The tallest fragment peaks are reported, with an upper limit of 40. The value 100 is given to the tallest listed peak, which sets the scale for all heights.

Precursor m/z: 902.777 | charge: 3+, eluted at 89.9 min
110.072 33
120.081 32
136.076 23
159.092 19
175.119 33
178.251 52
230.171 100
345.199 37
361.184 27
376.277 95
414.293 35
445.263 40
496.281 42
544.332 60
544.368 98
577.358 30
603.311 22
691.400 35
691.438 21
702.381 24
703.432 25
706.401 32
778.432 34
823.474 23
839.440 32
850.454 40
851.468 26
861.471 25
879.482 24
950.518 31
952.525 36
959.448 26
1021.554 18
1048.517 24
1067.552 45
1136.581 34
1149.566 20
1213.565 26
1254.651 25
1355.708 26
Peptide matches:
#1 [TMT6plex]-ALYESGM[Oxidation]DTIPSESEC[Carbamidomethyl]FPAK[TMT6plex] [99%]
Mods: a TMT 6/10/11-plex tag on the N-terminus, oxidation on M7, carbamidomethylation on C16 and a TMT 6/10/11-plex tag on K20 | Calculated monoisotopic mass: 2705.2970 Da | Backbone bonds with an ion: 10 of 19 | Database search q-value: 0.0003 | Protein's organism: Desulfitobacterium hafniense
Interpreted peaks: 230.171 [whole tag], 544.368 [y3], 376.277 [y1], 1067.552 [y7], 850.454 [b6], 414.293 [b2], 706.401 [b4], 120.081 [Imm-F], 577.358 [b3], 851.468 [y5], 1213.565 [b9], 1048.517 [b8-CH4SO], 136.076 [Imm-Y], 691.438 [y4], 1149.566 [b9-CH4SO]

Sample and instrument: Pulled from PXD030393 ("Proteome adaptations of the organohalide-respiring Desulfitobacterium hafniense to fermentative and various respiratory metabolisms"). Species of origin: Desulfitobacterium hafniense DCB-2. The sample: strain: DCB-2; material: cells; extract: OFF-Gel peptide fraction; fraction: 01. Proteolysis was carried out with trypsin. The measurements used Orbitrap Fusion Lumos as the mass spectrometer and HCD for fragmentation.